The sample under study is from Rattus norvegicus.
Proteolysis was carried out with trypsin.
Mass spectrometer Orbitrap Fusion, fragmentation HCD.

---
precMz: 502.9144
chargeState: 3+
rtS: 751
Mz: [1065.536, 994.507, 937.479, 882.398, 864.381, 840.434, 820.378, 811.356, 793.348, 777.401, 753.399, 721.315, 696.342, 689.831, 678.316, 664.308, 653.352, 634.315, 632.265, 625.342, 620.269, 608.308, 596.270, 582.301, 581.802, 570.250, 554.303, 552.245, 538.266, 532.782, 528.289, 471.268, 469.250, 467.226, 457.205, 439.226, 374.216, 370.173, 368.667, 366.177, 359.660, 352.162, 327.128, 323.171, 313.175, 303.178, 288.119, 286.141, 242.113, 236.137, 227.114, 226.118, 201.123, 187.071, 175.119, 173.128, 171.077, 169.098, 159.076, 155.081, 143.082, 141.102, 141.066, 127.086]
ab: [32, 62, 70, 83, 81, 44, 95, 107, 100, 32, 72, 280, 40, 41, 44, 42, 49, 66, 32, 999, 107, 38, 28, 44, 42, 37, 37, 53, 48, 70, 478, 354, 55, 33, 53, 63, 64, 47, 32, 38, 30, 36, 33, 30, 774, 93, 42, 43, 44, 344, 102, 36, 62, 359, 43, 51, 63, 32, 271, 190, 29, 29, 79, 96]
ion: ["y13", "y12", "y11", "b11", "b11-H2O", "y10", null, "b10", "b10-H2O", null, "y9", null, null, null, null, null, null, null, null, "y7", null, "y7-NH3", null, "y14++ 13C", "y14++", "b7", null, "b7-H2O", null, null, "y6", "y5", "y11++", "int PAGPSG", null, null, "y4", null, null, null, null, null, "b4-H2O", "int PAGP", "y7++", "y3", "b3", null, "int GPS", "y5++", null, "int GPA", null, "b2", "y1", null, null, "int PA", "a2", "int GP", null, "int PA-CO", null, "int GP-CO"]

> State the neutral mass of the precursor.
Computed: 1505.721 Da. Method: (m/z − 1.00728) × 3.

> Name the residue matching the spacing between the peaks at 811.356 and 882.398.
The gap equals 71.042 and corresponds to alanine (A), which has a residue mass of 71.037.

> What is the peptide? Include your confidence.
{"GETGPAGPSGAPGPAGAR": 0.99}

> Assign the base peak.
The peak at m/z 625.342 belongs to y7, i.e. the last 7 residues (PGPAGAR), charge 1+.